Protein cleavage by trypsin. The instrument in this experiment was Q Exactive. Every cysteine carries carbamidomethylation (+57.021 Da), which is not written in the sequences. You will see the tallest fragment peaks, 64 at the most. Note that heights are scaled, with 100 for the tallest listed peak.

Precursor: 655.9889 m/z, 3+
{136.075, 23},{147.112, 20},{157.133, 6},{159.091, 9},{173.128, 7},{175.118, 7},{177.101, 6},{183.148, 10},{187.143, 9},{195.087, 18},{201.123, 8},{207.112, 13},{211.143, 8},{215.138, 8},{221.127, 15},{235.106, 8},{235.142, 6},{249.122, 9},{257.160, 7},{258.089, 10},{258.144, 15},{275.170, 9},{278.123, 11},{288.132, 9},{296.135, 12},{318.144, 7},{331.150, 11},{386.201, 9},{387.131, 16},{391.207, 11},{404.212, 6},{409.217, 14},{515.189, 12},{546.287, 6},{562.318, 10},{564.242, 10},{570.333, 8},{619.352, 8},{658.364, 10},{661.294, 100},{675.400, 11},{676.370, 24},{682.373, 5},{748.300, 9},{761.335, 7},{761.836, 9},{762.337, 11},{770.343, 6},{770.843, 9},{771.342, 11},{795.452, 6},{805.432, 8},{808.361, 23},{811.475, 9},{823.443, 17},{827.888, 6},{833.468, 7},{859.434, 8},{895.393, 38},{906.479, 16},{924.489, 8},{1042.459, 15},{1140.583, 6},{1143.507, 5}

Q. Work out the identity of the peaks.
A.
y(5): 661.294
y(7): 895.393
b(7): 676.370
y(6): 808.361
y(1): 147.112
b(2): 195.087
b(8): 823.443
b(9)-H2O: 906.479
internal PCE: 387.131
internal FT-CO: 221.127
y(8): 1042.459
y(2)-NH3: 258.144
b(4): 409.217
internal FS-CO: 207.112
internal PCEQ: 515.189
b(3): 296.135
y(5) 2+: 331.150
b(3)-H2O: 278.123
b(4)-H2O: 391.207
internal PC: 258.089
internal LP-CO: 183.148
y(4): 564.242
b(7)-H2O: 658.364
internal TL-CO: 187.143
internal FT: 249.122
y(2): 275.170
y(3)-H2O: 386.201
b(9): 924.489
b(6): 619.352
internal FS: 235.106
internal TL: 215.138
b(8)-H2O: 805.432
internal LP: 211.143
y(2)-H2O: 257.160
y(3): 404.212
a(8): 795.452
b(11)-H2O: 1140.583
y(9): 1143.507

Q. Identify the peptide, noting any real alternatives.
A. GHTLPLGFTFSFPCEQK (0.99)

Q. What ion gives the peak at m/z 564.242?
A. m/z 564.242 is labelled y(4), which refers to the last 4 residues (CEQK), charge 1+.